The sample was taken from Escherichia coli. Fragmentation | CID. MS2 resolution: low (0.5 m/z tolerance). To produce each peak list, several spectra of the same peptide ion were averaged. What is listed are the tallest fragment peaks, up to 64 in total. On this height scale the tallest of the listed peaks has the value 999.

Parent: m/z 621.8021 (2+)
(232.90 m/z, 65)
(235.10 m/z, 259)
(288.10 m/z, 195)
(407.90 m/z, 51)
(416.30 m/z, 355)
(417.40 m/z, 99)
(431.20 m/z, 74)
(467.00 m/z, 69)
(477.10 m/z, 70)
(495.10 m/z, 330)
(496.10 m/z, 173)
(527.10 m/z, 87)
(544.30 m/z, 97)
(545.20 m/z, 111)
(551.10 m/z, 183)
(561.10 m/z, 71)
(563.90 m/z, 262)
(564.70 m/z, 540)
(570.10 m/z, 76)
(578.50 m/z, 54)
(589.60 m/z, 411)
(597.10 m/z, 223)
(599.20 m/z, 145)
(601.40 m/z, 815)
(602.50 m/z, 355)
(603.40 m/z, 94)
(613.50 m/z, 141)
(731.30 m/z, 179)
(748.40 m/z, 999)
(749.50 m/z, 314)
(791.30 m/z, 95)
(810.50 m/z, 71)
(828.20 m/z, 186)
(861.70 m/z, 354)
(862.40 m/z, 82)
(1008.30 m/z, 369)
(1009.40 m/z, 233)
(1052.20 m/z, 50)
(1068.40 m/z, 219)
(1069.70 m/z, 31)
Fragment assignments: [(288.10, "y2"), (416.30, "y4"), (544.30, "y5"), (601.40, "y6"), (748.40, "y7"), (861.70, "y8"), (431.20, "y8^2"), (1008.30, "y9"), (578.50, "y10^2"), (235.10, "b2"), (495.10, "b4"), (1068.40, "b10"), (731.30, "y7-NH3"), (477.10, "b4-H2O"), (810.50, "b7-NH3"), (467.00, "a4"), (417.40, "y4 isotope"), (602.50, "y6 isotope"), (749.50, "y7 isotope"), (1009.40, "y9 isotope")]
Leading candidate: SM(ox)M(ox)IFGQGAIR
Estimated probability: 99%
Competing matches: n/a
Mods: oxidation on M2 and oxidation on M3; Elemental formula: C52H87N15O16S2; Intensity explained: 64%; Backbone bonds with an ion: 9 of 10; Organism: Escherichia coli; Order taken from the database: G8-A9